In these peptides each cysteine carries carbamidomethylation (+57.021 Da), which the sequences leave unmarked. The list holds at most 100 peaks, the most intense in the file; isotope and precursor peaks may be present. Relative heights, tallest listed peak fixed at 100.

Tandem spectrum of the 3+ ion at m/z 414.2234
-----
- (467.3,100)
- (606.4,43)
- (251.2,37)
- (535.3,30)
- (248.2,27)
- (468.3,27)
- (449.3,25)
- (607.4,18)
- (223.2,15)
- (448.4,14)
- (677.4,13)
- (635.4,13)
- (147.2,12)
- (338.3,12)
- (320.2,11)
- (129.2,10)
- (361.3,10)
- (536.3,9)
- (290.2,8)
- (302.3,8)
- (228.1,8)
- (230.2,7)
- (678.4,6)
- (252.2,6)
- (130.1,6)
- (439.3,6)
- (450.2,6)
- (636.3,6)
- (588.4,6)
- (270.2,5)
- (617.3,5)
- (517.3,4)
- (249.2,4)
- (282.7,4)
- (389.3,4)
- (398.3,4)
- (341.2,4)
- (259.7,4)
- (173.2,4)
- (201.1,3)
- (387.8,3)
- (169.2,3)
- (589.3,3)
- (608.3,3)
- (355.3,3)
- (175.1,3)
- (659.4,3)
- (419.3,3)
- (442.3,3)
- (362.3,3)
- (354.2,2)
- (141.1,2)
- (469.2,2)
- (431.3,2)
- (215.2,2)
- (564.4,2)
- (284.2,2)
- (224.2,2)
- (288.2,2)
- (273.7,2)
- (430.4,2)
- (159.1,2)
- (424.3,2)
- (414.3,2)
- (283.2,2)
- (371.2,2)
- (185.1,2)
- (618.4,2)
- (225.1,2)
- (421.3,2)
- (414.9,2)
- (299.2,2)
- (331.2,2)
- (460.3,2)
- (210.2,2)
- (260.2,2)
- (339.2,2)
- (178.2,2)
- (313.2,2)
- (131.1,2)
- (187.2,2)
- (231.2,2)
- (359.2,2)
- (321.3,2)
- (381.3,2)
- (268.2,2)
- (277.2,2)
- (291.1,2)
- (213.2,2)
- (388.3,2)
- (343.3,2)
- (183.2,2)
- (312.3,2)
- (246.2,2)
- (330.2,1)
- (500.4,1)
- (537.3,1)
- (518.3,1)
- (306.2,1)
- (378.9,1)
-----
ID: HLSEPAASSLTK
Posterior probability: 99%
Formula: C53H89N15O19
Monoisotopic mass: 1239.6459 Da
Precursor error: +2.0 ppm
Bond coverage: 10 of 11
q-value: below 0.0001
Protein match: Secreted periplasmic Zn-dependent protease (Nmar_1638, A9A1L9)
Order not fixed by the main ion series: H1-L2
Ion assignments:
b4	467.3
y6	606.4
b2	251.2
y5	535.3
y2	248.2
b4 13C	468.3
b4-H2O	449.3
y6 13C	607.4
a2	223.2
y4	448.4
y7	677.4
b6	635.4
y1	147.2
b3	338.3
b3-H2O	320.2
y1-H2O	129.2
y3	361.3
y2-H2O	230.2
y7 13C	678.4
b4-H2O 13C	450.2
b6 13C	636.3
y5-H2O	517.3
y3 13C	362.3
b5	564.4
y5-H2O 13C	518.3

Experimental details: Sampled organism(s): Nitrosopumilus maritimus SCM1. Sample conditions: strain: SCM1; material: whole cells; medium: trace metal clean medium with 1 mM ammonia. The protein sample was treated with trypsin for digestion. Measured on Orbitrap Fusion. Low-resolution MS/MS; allow 0.5 m/z on fragment masses.